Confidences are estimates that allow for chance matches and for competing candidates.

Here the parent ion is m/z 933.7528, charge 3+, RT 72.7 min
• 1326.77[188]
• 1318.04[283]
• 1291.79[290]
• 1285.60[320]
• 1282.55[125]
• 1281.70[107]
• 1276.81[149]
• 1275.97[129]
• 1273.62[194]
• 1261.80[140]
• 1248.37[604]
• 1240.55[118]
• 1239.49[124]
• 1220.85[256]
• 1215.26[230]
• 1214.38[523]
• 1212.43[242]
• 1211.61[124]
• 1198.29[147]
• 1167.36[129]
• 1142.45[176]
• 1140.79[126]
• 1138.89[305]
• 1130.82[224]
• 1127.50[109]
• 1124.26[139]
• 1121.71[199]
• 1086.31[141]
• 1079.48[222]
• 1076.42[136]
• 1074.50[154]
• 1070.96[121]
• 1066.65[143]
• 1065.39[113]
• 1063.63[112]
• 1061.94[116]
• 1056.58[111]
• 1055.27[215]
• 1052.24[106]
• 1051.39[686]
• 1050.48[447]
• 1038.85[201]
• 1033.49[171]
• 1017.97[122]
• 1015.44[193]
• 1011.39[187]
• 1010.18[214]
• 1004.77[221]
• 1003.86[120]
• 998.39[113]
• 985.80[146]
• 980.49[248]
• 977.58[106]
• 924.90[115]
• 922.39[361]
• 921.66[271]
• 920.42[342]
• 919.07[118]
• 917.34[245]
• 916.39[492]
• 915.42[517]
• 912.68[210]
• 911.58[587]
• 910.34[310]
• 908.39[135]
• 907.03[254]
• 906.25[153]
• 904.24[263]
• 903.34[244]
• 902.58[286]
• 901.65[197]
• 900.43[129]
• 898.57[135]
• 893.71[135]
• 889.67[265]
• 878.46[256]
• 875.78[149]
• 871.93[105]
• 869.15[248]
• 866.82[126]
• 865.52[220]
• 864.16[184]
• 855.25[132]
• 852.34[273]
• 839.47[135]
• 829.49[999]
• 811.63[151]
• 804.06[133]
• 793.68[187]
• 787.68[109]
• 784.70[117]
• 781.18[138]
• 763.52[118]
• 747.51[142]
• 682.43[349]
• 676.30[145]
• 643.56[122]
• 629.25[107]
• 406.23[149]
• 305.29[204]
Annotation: 305.29 -> y3, 406.23 -> y4, 682.43 -> y6, 793.68 -> y14++, 829.49 -> y7 or b14++, 852.34 -> b7, 910.34 -> y16++, 920.42 -> b16-H2O++, 980.49 -> b8, 1010.18 -> y18++, 1033.49 -> b9-H2O, 1050.48 -> b18-H2O++, 1051.39 -> b9, 1052.24 -> b9 iso1, 1074.50 -> y19++, 1138.89 -> y20++, 1142.45 -> y10, 1214.38 -> b10, 1215.26 -> b10 iso1, 1220.85 -> y21++, 1248.37 -> b21++, 1285.60 -> b11, 1291.79 -> b22++
Sequences that fit:
- MVEYEEAQAYAEENSLLFM[Oxidation]ETSAK [very high]
Calculated mass: 2798.2303 Da
Mass error: +2.2 ppm
Matched intensity: 35%
Bonds covered: 14 of 23
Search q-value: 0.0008
From protein: small monomeric GTPase (CGI_10016941, K1R1Q8)
Organism: Magallana gigas
Precursor neutral mass: 2798.237 Da
Residues the ladder does not order: M1-E3, E12-N14, S15-F18, M19-E20, A23-K24

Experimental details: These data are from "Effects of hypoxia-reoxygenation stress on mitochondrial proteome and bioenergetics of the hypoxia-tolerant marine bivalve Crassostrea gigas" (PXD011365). Species of origin: Magallana gigas. Proteolytic enzyme: trypsin. The spectra were recorded with CID fragmentation. Fragment m/z values are accurate only to about 0.5.